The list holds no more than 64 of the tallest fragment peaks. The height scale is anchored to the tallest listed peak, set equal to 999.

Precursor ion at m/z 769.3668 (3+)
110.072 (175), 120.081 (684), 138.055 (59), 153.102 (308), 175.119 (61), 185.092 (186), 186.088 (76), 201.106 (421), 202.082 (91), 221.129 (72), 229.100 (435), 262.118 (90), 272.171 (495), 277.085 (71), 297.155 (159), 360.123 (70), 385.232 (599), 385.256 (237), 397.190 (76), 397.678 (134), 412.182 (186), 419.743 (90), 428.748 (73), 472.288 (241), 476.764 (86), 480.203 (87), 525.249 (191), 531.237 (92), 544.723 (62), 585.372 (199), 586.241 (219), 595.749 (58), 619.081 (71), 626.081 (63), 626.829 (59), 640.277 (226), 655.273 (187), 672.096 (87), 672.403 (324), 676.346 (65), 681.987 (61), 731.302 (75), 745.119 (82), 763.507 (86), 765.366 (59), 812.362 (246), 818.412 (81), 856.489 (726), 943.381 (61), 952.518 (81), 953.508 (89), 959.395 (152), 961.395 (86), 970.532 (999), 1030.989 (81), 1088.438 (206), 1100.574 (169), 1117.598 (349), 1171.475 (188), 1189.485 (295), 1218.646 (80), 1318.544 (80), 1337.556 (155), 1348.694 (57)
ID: PMPAQDTAM[+15.9949]ETFNSPSLSLPR
Certainty: confident, 99%
Mods: oxidation on M9; Formula: C98H156N26O34S2; Share of listed intensity explained: 77%; Bonds covered: 17 of 20; From protein: Prickle planar cell polarity protein 3 (PRICKLE3, O43900); Order not shown by the fragments: P1-M2, P3-A4, T7-A8
Peak labels:
  120.081 Imm-F
  175.119 y1
  185.092 int(SP)
  201.106 a2
  202.082 int(NS)
  229.100 b2
  262.118 int(FN)
  272.171 y2
  277.085 int(M[+15.9949]E)
  297.155 int(PAQ)
  385.232 y7++
  385.256 y3
  397.190 b4
  412.182 int(PAQD)
  419.743 y8-H2O++
  428.748 y8++
  472.288 y4
  476.764 y9-H2O++
  525.249 b5
  585.372 y5
  640.277 b6
  672.403 y6
  812.362 b8
  856.489 y8
  952.518 y9-H2O
  953.508 y9-NH3
  959.395 b9
  970.532 y9
  1030.989 y19-NH3++
  1088.438 b10
  1100.574 y10-NH3
  1117.598 y10
  1171.475 b11-H2O
  1189.485 b11
  1218.646 y11
  1318.544 b12-H2O

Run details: The sample is from Homo sapiens. Experimental condition: strain: U2OS; material: cells; extract: SUMO-modified peptides enriched; method: Q Exactive HF, fractionated; fraction: fraction 5. Cleavage enzyme: trypsin. Frag. method: HCD.